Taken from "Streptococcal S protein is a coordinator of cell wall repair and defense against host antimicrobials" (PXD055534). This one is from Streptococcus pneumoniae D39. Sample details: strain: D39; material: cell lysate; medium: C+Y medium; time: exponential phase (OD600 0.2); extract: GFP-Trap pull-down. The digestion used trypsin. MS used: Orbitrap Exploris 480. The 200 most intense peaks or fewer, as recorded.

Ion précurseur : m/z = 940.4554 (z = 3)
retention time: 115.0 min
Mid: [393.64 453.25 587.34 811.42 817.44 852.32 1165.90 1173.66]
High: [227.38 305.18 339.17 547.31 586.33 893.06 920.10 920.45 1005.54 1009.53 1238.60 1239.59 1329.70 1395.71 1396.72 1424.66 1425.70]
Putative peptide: VIGELAEHGVMSTAWGGDSEFVEISAK
Estimated confidence: tentative, 60%
Close rivals: none
Measured neutral mass: 2818.344 Da
Peak identities:
| m/z | ion |
|---|---|
| 305.18 | y3 |
| 547.31 | y5 |
| 1009.53 | y9 |
| 1238.60 | y12 |
| 1424.66 | y13 |
| 1005.54 | b10 |
| 1395.71 | b14 |
| 1239.59 | y12 iso1 |
| 1396.72 | b14 iso1 |